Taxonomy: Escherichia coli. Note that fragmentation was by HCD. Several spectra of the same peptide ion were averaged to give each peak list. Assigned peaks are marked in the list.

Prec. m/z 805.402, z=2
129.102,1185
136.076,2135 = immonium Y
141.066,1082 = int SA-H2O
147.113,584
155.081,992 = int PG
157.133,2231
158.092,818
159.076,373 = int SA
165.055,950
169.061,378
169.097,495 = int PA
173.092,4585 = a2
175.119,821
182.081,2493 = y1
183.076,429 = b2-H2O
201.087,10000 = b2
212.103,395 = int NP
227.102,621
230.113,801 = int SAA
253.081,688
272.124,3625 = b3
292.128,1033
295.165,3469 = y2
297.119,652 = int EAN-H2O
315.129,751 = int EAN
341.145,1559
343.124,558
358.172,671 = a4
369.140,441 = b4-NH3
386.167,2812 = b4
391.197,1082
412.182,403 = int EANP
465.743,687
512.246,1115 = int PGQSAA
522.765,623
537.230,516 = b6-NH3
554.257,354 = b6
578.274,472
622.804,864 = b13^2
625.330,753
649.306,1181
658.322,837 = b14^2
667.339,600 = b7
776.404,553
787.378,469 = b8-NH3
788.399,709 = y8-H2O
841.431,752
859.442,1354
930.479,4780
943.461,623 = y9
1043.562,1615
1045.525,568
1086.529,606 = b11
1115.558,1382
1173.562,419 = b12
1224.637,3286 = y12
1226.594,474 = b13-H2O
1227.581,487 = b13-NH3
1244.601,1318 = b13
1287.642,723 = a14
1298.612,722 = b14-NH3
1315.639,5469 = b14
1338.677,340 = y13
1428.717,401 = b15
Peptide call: AEANPALHPGQSAAIY
Match confidence: confident
Alternatives: none found
Elemental formula: C71H108N20O23; Source protein: Phenylalanine--tRNA ligase beta subunit (pheT, P07395); Residues the ladder does not order: A1-E2, P5-A6, H8-Q11